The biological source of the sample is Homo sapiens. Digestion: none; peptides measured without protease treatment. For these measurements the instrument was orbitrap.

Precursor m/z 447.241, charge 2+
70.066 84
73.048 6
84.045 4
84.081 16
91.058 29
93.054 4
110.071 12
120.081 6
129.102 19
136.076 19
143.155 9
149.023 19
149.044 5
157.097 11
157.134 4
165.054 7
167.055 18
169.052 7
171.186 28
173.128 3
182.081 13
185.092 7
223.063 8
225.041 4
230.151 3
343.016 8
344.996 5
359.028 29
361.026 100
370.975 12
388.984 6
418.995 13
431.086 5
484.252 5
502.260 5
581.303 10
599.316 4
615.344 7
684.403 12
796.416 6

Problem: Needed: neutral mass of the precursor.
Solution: By the relation M = (m/z − 1.00728) × 2, M is 892.467 Da.

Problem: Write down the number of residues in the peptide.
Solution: The peptide is 8 residues long.

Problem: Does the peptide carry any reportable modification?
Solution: No, there is none to report.

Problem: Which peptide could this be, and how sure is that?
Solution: PSNTKALY, very strong

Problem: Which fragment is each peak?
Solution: immonium P = 70.066, immonium K-17 = 84.081, immonium Y = 136.076, a2 = 157.097, y1 = 182.081, b2 = 185.092, b6-18 = 581.303, b6 = 599.316, y7 = 796.416